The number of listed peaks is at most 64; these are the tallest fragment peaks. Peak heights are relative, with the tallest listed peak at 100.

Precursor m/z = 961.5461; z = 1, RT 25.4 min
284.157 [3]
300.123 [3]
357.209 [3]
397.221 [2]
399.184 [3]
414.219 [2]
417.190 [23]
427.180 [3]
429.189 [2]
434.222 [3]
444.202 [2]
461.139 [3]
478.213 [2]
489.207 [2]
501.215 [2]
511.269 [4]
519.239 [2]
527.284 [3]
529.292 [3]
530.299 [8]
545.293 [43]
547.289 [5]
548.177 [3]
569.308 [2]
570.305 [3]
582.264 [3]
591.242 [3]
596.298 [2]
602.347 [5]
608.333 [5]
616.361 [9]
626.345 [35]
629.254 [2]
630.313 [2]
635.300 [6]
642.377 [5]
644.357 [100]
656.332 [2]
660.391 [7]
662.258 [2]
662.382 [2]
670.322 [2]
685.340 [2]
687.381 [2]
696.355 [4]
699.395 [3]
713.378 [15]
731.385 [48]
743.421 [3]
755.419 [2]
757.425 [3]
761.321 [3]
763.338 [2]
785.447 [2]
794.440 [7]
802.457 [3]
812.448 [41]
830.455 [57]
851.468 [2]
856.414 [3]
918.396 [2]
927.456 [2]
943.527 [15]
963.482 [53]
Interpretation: STIDKVSVL
Probability correct: 0.99
Modified residues: none; Molecular formula: C42H76N10O15; Calculated mass: 960.5492 Da; Bonds covered: 6 of 8; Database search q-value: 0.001; From protein: Prolyl 4-hydroxylase subunit alpha-1 (P4HA1, P13674); Residues: 200-208; Organism: Homo sapiens; Neutral mass: 960.539 Da; Order not shown by the fragments: S1-I3
Ions assigned: 357.21 int IDK; 399.18 b4-H2O; 417.19 b4; 527.28 b5-H2O; 545.29 b5; 616.36 a6; 626.35 b6-H2O; 642.38 y6-H2O; 644.36 b6; 660.39 y6; 713.38 b7-H2O; 731.39 b7; 802.46 a8; 812.45 b8-H2O; 830.46 b8; 943.53 precursor-H2O

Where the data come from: The sample derives from Homo sapiens. Experimental condition: material: pleural effusion cells; clinical group: epithelioid malignant pleural mesothelioma; extract: HLA class I peptides (W6/32 immunoprecipitation). Keep in mind that nobody digested this sample with a protease before measuring it. MS/MS acquired on Bruker Daltonics timsTOF series.